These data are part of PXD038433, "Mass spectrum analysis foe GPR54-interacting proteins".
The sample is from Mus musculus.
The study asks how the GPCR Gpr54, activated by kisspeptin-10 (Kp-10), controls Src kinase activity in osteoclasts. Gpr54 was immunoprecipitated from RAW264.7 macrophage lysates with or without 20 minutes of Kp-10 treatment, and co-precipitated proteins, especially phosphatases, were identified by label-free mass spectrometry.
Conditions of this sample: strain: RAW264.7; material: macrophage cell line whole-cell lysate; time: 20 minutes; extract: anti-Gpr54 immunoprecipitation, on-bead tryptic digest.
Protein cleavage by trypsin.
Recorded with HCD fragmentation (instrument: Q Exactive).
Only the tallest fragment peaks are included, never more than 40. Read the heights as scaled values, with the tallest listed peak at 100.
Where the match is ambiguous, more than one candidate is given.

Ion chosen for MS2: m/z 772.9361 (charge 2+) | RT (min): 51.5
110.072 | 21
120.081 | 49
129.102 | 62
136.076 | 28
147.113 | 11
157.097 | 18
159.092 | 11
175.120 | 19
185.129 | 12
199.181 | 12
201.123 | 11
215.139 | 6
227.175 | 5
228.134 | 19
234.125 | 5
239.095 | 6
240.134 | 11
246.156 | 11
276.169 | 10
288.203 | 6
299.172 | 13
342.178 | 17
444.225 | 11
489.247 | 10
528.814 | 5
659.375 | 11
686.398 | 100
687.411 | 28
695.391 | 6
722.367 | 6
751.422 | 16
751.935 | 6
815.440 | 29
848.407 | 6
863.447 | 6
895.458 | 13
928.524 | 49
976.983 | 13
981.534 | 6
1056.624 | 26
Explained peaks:
m/z 120.081: Imm-F
m/z 129.102: a1
m/z 157.097: b1
m/z 175.120: y1
m/z 228.134: b2
m/z 276.169: internal-FK
m/z 342.178: b3
m/z 489.247: b4
m/z 528.814: y9(2+)
m/z 659.375: y11(2+)
m/z 686.398: y6
m/z 815.440: y7
m/z 928.524: y8
m/z 1056.624: y9
Sequence: (+43.01)-IANFKIEPPGLFR
Probability correct: 85%
Competing matches: none of these - 15%
Modified residues: carbamylation on the N-terminus
Theoretical neutral mass: 1543.8511 Da
Mass error: +4.2 ppm
Cleavages seen: 8 of 12
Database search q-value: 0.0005
Species: Mus musculus
Precursor neutral mass: 1543.858 Da
Order taken from the database: P8-F12